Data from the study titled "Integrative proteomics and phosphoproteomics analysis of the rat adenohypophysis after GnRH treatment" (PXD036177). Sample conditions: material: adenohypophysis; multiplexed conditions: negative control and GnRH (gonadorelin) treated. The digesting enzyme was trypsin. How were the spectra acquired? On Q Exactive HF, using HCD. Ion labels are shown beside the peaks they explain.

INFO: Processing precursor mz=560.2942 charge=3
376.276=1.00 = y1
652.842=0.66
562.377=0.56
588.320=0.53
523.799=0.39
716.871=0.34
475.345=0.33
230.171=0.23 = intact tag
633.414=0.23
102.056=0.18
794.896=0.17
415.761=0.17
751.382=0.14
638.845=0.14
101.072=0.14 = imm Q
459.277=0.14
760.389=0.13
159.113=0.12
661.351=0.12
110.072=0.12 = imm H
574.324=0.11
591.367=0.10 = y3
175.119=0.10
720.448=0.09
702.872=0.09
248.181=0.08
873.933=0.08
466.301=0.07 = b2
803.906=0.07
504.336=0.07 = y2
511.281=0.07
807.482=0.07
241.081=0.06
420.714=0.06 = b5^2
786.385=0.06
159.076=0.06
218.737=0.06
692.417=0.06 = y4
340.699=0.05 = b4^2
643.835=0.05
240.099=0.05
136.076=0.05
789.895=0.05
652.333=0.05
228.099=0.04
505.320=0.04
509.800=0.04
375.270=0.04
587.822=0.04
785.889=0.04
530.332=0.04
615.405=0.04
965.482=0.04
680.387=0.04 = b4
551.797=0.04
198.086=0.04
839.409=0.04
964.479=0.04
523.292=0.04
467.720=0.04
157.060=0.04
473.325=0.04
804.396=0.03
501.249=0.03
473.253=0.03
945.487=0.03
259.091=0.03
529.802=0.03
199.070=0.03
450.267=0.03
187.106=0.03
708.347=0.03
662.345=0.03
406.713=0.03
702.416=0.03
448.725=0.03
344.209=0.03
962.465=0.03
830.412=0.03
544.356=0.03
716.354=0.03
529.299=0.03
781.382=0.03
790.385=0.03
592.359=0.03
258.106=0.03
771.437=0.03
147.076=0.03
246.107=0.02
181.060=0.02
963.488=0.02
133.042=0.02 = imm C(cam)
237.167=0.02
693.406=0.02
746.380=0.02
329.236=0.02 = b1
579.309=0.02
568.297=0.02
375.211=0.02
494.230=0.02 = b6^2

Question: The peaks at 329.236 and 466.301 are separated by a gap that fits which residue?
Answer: Subtraction gives 137.065, which matches the residue mass of histidine (H) (137.059).

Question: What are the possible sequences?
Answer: (+229.16)-VHVDC(+57.02)M(+15.99)TSQK(+229.16)
Chance of being right: 99%
Looks chimeric with: (+229.16)-NEK(+229.16)SEEEQSSASVK(+229.16)/4 at m/z 560.56, with b2 at 473.253 | y2 at 475.345 | y3 at 562.377 | y4 at 633.414 | y5 at 720.448 | y6 at 807.482